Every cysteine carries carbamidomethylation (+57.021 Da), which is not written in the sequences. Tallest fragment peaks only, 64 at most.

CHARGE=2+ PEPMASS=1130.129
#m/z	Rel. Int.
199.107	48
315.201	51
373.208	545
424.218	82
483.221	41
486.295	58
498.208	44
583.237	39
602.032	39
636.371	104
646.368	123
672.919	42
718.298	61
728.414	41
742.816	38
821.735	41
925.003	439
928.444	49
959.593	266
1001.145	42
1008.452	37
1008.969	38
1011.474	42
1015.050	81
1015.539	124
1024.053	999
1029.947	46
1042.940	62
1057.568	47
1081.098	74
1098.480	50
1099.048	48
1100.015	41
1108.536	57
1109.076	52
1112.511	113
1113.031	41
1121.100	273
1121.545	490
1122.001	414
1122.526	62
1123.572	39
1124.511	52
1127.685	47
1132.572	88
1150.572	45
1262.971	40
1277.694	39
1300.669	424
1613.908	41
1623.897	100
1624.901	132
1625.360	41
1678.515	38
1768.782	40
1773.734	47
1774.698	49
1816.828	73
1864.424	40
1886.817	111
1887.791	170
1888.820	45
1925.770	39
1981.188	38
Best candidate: VLPTPQPLLPAPSGSSAPPHPAK (strong, 90%)
Intensity explained: 43% | Bonds covered: 7 of 22 | Residues whose order the peaks leave open: V1-L2, P3-T4, P5-Q6, P7-L9, P10-A11, P12-A17, P18-H20, P21-K23
Peak identities:
- y21(2+), 1024.053
- y19(2+), 925.003
- y14, 1300.669
- b9, 959.593
- y17 isotope, 1624.901
- y21-17(2+), 1015.539
- y6, 646.368
- b6, 636.371
- y17, 1623.897
- y12, 1132.572
- internal PTPQ, 424.218
- y21-18(2+), 1015.050
- y3, 315.201
- internal PT, 199.107
- b11, 1127.685

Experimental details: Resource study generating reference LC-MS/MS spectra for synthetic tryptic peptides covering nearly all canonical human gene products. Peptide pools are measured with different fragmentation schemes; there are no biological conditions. Sample conditions: run type: standard. Fragmentation method: HCD. Sample: chemically synthesised peptides.